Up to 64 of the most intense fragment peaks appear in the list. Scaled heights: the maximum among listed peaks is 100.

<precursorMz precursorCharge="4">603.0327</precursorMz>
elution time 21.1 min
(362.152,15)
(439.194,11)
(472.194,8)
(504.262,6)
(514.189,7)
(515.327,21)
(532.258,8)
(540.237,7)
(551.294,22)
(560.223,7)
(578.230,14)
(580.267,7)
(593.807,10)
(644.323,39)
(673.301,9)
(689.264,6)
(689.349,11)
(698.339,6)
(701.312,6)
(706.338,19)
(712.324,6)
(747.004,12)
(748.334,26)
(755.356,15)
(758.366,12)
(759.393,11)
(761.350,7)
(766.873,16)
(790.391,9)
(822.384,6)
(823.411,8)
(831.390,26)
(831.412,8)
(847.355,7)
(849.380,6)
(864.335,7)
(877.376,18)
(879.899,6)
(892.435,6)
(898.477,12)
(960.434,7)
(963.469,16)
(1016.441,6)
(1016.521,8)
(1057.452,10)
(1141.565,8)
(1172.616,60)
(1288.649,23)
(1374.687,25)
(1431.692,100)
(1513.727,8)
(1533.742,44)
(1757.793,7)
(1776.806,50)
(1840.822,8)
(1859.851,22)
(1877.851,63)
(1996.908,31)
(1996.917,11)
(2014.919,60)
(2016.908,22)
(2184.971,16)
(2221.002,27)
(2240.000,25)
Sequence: GISHHTDETGSDAWREDGLVAR (99%)
Mass error: -3.7 ppm
Explained intensity: 60%
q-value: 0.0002
Protein match: Delta-aminolevulinic acid dehydratase (hemB, P0ACB2)
Taxon: Escherichia coli
Observed mass: 2408.102 Da
Peptide ends: one end was not made by the enzyme
Order taken from the database: G1-I2, S3-H4, G10-S11, W14-R15, E16-D17, G18-R22
Interpreted peaks: [(1431.692, "y13+"), (1877.851, "y17+"), (1172.616, "y10+"), (2014.919, "y18+"), (1776.806, "y16+"), (644.323, "y11++"), (1996.908, "y18-H2O+"), (2221.002, "y20-H2O+"), (748.334, "b7+"), (831.390, "y15++"), (551.294, "y9++"), (1859.851, "y17-H2O+"), (515.327, "y5+"), (877.376, "b8+"), (766.873, "y14++"), (758.366, "y14-NH3++"), (898.477, "y8-NH3+"), (747.004, "y20+++"), (759.393, "y7+"), (439.194, "b8++"), (532.258, "b5+"), (504.262, "a5+"), (879.899, "y16-H2O++"), (849.380, "a8+"), (822.384, "y15-H2O++")]

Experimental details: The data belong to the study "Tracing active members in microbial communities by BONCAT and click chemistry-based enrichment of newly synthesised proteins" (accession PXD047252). Species in the dataset: Saccharomyces cerevisiae and Escherichia coli str. K-12 substr. W3110. Conditions of this sample: extract: newly synthesised protein eluate (amino acid-blocked streptavidin beads). Proteins were cut into peptides with trypsin. Instrument for these spectra: Bruker Daltonics timsTOF series.